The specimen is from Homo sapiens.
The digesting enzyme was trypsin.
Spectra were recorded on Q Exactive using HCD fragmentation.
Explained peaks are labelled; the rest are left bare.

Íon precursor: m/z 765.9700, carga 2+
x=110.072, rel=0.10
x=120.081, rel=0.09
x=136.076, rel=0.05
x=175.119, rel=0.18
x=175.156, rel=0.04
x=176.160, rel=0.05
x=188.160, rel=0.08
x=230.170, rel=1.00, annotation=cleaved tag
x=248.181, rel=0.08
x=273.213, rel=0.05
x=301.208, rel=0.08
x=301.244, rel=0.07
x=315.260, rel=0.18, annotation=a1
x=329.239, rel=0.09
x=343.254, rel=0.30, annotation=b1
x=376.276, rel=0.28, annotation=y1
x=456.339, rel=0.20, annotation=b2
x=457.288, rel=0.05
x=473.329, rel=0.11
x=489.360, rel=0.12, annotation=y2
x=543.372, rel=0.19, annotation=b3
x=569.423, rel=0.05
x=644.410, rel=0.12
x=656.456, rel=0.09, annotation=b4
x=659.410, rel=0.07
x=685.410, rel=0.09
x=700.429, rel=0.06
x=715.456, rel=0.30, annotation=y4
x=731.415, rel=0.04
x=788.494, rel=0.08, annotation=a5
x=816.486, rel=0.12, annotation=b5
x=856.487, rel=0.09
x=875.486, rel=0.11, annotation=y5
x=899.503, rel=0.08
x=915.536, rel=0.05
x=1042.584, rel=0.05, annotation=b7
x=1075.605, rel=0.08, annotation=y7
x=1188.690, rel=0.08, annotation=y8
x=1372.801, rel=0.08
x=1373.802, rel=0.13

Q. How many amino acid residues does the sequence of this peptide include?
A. 9 amino acid residues.

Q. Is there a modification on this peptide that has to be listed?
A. Yes, modified as follows: a TMT 6/10/11-plex tag on the N-terminus, carbamidomethylation on C5 and a TMT 6/10/11-plex tag on K9.

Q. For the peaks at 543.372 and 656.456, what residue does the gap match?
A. Difference 113.084, in line with leucine or isoleucine (L/I) (residue mass 113.084).

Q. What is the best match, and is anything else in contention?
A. [+229.1629]-ILSLC[+57.0215]PEIK[+229.1629] (99%)

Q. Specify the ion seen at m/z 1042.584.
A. Peak at m/z 1042.584, assigned b7: the first 7 residues (ILSLCPE), charge 1+.

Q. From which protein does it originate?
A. Pyridoxal phosphate homeostasis protein (PLPBP, O94903), residues 82 to 90.